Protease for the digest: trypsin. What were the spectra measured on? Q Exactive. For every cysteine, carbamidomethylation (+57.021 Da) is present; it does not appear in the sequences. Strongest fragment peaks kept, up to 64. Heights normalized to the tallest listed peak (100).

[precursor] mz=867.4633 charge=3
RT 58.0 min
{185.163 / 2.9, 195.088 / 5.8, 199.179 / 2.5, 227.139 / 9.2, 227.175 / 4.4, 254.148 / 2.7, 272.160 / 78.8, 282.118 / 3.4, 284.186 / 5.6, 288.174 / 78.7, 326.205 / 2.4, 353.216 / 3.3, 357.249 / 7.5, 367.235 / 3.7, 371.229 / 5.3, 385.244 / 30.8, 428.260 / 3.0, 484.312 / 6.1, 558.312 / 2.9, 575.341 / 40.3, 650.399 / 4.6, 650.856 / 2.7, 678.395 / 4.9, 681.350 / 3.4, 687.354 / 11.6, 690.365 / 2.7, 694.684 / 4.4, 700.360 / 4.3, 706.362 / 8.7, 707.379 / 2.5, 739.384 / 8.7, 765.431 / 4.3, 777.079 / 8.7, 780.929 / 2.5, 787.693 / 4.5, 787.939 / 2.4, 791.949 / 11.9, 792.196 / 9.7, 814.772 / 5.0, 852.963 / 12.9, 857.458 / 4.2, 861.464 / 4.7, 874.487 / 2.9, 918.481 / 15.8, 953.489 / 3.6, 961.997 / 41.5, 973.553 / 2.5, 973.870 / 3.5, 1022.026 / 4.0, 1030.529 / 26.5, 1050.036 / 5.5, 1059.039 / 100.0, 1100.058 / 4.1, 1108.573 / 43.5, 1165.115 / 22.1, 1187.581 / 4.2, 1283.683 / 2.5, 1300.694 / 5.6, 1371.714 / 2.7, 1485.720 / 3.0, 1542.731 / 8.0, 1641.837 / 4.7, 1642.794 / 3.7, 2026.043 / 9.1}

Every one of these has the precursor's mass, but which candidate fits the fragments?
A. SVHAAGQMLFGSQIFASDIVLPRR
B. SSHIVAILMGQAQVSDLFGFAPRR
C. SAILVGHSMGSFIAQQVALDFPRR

C fits best. Looking at matched b and y ions, we get 1 for A, 0 for B and 23 for C.

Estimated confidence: confident
Marked peaks:
575.34 y4
288.17 y4^2
690.37 y5
874.49 y7
973.55 y8
650.86 y11^2
780.93 y13^2
852.96 y15^2
918.48 y16^2
962.00 y17^2
1030.53 y18^2
1059.04 y19^2
1108.57 y20^2
1165.12 y21^2
777.08 y21^3
814.77 y22^3
272.16 b3
385.24 b4
484.31 b5
678.40 b7
765.43 b8
953.49 b10
1187.58 b12
1371.71 b14
2026.04 b20
558.31 y4-NH3
857.46 y7-NH3
1283.68 y11-NH3
1050.04 y19-H2O^2
1100.06 y20-NH3^2
254.15 b3-H2O
367.24 b4-H2O
357.25 a4
650.40 a7
861.46 parent-H2O^3
1300.69 parent^2
195.09 internal GH
199.18 internal IL-CO
227.18 internal IL
282.12 internal GHS